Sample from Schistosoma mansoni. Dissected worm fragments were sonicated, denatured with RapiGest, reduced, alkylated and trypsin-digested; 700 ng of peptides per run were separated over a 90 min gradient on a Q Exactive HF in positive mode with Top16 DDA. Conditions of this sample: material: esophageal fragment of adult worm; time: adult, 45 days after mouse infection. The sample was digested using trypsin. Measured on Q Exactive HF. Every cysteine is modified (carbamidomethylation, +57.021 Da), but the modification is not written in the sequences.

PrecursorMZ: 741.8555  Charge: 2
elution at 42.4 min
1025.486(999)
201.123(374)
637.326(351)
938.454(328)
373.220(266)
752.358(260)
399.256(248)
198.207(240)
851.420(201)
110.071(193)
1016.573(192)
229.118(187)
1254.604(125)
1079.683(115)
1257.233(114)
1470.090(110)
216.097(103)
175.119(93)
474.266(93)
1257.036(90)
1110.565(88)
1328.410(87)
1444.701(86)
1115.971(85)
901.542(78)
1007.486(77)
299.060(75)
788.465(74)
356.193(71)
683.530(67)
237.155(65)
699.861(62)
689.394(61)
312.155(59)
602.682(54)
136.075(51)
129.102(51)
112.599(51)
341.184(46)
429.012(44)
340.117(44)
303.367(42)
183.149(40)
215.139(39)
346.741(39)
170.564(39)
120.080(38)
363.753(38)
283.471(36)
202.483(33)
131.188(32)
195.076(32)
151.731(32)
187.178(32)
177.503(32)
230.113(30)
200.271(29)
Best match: DLTQSSVDYTPTR, 99%
PTMs: none
Precursor mass error: -2.3 ppm
Matched intensity: 54%
Organism: Schistosoma mansoni
Measured neutral mass: 1481.696 Da
Fragment matches: 1025.49 y9 | 201.12 a2 | 637.33 y5 | 938.45 y8 | 373.22 y3 | 752.36 y6 | 851.42 y7 | 229.12 b2 | 1254.60 y11 | 175.12 y1 | 474.27 y4 | 1007.49 y9-H2O | 356.19 y3-NH3 | 312.16 b3-H2O | 136.08 Imm-Y | 215.14 int. LT | 230.11 int. TQ
Further peaks fit a co-eluting peptide: SQIHDIVLVGGSTR (2+, m/z 741.41): 216.10 b2 | 689.39 y7 | 788.47 y8 | 901.54 y9 | 1016.57 y10